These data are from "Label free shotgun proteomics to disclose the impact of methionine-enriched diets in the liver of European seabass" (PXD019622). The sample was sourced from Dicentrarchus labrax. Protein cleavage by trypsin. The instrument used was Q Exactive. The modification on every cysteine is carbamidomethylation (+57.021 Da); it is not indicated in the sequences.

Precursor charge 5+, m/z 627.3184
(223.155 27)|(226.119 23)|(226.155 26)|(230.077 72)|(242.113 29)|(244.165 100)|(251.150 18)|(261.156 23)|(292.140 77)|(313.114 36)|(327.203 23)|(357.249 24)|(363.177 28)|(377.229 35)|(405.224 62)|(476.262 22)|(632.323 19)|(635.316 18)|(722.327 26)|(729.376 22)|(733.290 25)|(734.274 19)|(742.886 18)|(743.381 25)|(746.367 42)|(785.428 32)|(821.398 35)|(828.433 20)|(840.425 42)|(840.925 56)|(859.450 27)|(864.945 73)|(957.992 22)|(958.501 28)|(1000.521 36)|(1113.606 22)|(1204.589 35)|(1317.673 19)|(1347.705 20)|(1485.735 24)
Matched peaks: 244.165 = y2, 357.249 = y3, 785.428 = y7, 1000.521 = y9, 1113.606 = y10, 1347.705 = y12, 742.886 = y13++, 864.945 = y15++, 957.992 = y17++, 859.450 = y24+++, 230.077 = b2, 226.155 = y2-H2O, 313.114 = b3-H2O, 733.290 = b7-H2O, 734.274 = b7-NH3, 242.113 = internal-PGS, 292.140 = internal-PGH, 405.224 = internal-PGHI, 729.376 = internal-PFHSFL, 743.381 = y13++ iso1, 958.501 = y17++ iso1
Assignment: DNTEPGHIPGSISVPFHSFLSQSGHFLPK
Match probability: 90%
Runners-up: none close
Theoretical neutral mass: 3131.5465 Da; Error: +2.9 ppm; Cleavages seen: 11 of 28; From protein: Sulfurtransferase (LOC127354484, A0A8P4KQJ4); Measured neutral mass: 3131.556 Da; Order not fixed by the main ion series: D1-N2, T3-P5, G6-I12, S13-V14, P15-F16, S18-F19, S21-Q22, S23-F26, P28-K29
Likely interfering peptide: TVPQHIMDVINEELNK (3+), giving 261.156 = y2, 632.323 = y5, 746.367 = y6, 1204.589 = y10, 1317.673 = y11